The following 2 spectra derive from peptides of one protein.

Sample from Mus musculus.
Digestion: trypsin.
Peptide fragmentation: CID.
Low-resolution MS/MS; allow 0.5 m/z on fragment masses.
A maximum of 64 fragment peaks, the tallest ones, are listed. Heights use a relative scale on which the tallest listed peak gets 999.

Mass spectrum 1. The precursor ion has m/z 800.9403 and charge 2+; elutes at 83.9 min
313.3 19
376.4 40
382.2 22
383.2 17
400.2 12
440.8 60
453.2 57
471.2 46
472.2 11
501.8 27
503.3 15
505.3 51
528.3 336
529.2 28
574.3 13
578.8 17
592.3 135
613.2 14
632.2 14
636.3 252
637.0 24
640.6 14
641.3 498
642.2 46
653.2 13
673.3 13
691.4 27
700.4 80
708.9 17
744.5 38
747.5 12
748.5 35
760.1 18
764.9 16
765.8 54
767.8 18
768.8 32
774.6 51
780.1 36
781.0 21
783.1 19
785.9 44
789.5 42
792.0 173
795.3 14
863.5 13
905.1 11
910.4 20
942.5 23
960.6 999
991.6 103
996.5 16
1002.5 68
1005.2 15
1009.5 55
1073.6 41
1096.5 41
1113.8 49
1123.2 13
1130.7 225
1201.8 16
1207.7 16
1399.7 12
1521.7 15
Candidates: {"(ac)-AAAGSAGLPATVSEK(tmt)": "99%"}
Fragment annotation: 376.4 [y1], 382.2 [b5-H2O], 453.2 [b6-H2O], 471.2 [b6], 472.2 [b6+i], 505.3 [y2], 528.3 [b7], 529.2 [b7+i], 592.3 [y3], 636.3 [y11-H2O²⁺ or y11-NH3²⁺], 641.3 [b8], 642.2 [b8+i], 691.4 [y4], 700.4 [y13-H2O²⁺ or y13-NH3²⁺], 744.5 [y14²⁺], 774.6 [y5-H2O], 792.0 [prec-H2O²⁺], 863.5 [y6], 910.4 [b11], 942.5 [y7-H2O], 960.6 [y7], 991.6 [b12-H2O], 1009.5 [b12], 1073.6 [y8], 1096.5 [b13], 1130.7 [y9]

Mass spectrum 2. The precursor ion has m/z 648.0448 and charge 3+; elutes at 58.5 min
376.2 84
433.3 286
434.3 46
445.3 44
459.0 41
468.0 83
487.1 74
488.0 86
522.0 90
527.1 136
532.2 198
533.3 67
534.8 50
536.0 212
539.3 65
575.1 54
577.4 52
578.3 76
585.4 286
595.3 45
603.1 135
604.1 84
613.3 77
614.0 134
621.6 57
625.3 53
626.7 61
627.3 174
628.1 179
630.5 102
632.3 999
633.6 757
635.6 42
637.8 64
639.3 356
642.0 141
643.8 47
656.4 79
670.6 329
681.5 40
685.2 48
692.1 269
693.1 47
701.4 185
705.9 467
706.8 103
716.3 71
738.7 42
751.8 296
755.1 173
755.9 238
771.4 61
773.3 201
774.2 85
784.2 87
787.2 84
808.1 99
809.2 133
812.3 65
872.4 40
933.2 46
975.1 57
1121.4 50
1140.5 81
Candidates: {"(tmt)-TIEC(cam)ISHVGLAVGK(tmt)": "99%"}
Fragment annotation: 376.2 [y1], 433.3 [y2], 434.3 [y2+i], 532.2 [y3], 533.3 [y3+i], 536.0 [b7²⁺], 585.4 [b8²⁺], 603.1 [y4], 614.0 [b9²⁺], 642.0 [prec-H2O³⁺], 670.6 [b10²⁺], 685.2 [y11²⁺], 705.9 [b11²⁺], 755.9 [b12²⁺], 773.3 [y6], 774.2 [y6+i], 784.2 [b13²⁺], 872.4 [y7]

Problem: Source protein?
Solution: Ran-binding protein 6 (Ranbp6, Q8BIV3).

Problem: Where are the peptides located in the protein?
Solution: AAAGSAGLPATVSEK (2-16), TIECISHVGLAVGK (565-578).

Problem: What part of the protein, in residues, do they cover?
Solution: Sequence coverage: 29/1105 residues, 3%.